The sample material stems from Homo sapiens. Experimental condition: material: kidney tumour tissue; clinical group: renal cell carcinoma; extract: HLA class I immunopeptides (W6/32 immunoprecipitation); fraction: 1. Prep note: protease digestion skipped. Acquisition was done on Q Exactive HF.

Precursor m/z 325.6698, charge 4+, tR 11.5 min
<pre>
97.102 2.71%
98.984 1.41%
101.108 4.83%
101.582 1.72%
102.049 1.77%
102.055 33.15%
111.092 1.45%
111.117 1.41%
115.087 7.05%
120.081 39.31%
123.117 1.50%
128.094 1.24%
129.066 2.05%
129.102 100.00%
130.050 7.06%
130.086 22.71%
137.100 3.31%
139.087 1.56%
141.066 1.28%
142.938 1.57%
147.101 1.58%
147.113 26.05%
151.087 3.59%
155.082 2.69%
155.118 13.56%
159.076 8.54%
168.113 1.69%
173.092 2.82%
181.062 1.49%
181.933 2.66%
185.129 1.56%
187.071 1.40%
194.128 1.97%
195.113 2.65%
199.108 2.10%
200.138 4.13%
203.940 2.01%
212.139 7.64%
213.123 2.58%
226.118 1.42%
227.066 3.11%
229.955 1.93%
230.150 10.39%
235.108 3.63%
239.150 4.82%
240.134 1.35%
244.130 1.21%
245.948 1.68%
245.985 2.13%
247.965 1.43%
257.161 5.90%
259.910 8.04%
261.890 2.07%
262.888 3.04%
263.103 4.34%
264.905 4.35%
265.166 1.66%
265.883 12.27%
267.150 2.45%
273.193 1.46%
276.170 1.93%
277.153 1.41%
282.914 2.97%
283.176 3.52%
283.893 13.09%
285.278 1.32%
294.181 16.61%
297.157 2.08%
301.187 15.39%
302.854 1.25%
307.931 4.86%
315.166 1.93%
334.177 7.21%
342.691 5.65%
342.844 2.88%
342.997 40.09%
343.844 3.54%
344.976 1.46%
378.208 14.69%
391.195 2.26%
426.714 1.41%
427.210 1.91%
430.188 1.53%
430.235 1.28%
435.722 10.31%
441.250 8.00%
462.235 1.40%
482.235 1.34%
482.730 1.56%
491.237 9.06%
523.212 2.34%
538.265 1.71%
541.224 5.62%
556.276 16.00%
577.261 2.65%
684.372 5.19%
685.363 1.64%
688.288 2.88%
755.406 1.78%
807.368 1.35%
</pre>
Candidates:
1. KTAEDAKDFFK | confident, 99%
Mods: none
Formula: C59H90N14O19
Theoretical neutral mass: 1298.6507 Da
Share of listed intensity explained: 60%
Bonds covered: 10 of 10
Species: Homo sapiens
Order taken from the database: none
Ions assigned: [(147.113, "y1"), (294.181, "y2"), (441.250, "y3"), (556.276, "y4"), (684.372, "y5"), (342.691, "y5++"), (755.406, "y6"), (378.208, "y6++"), (435.722, "y7++"), (391.195, "y10+++"), (230.150, "b2"), (301.187, "b3"), (129.102, "y1-H2O"), (130.086, "y1-NH3"), (276.170, "y2-H2O"), (277.153, "y2-NH3"), (538.265, "y4-H2O"), (334.177, "y5-NH3++"), (426.714, "y7-H2O++"), (427.210, "y7-NH3++"), (491.237, "y8-H2O++"), (212.139, "b2-H2O"), (213.123, "b2-NH3"), (283.176, "b3-H2O"), (101.108, "a1"), (273.193, "a3"), (315.166, "int DAK"), (462.235, "int AKDF"), (102.055, "E immonium"), (120.081, "F immonium")]